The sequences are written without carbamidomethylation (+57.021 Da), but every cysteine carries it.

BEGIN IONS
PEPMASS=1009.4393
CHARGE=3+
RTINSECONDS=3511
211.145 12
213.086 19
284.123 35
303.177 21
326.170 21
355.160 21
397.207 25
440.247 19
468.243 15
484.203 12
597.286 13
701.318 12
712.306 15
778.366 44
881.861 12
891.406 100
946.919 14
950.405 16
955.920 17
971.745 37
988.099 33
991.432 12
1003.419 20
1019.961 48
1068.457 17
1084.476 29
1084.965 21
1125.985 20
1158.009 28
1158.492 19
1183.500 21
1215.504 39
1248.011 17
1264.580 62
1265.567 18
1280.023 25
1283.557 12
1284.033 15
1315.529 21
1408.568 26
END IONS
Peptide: LPDAAEDM[Oxidation]EGAEPEGPHPVTESSMTEQR (prob. 0.98)
Mods: oxidation on M8 | Elemental formula: C123H192N34O51S2 | Mass error: +1.4 ppm | Bonds covered: 17 of 27 | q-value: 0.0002 | Precursor neutral mass: 3025.296 Da | Order taken from the database: L1-P2, P13-E14, G15-P16, P18-V19, E21-E26, Q27-R28
Identified fragments: 211.145: b2; 213.086: PD internal; 284.123: PDA internal; 303.177: y2; 326.170: b3; 355.160: PDAA internal; 397.207: b4; 440.247: a5; 468.243: b5; 484.203: y8 2+; 597.286: b6; 701.318: y12 2+; 712.306: b7; 778.366: y14 2+; 881.861: b17 2+; 891.406: y16 2+; 946.919: y17-H2O 2+; 950.405: y8-NH3; 955.920: y17 2+; 988.099: parent-CH4SO 3+; 991.432: y18 2+; 1003.419: parent-H2O 3+; 1019.961: y19 2+; 1068.457: y9; 1084.476: y20 2+; 1158.009: y21 2+; 1183.500: y22-CH4SO 2+; 1215.504: y22 2+; 1264.580: y11; 1280.023: y23 2+; 1315.529: y24 2+; 1408.568: y26 2+

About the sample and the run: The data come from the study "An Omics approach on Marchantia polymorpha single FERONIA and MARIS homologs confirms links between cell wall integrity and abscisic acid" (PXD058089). The sample material stems from Marchantia polymorpha. Sample conditions: run type: fraction series; material: thallus with rhizoids; pooled conditions: Tak-1, Tak-2, Mpfer-1, Mpmri-1; extract: strong cation exchange fractionation; fraction: SCX fraction 5. Protein digestion was performed with trypsin. Measured on Q Exactive Plus (HCD).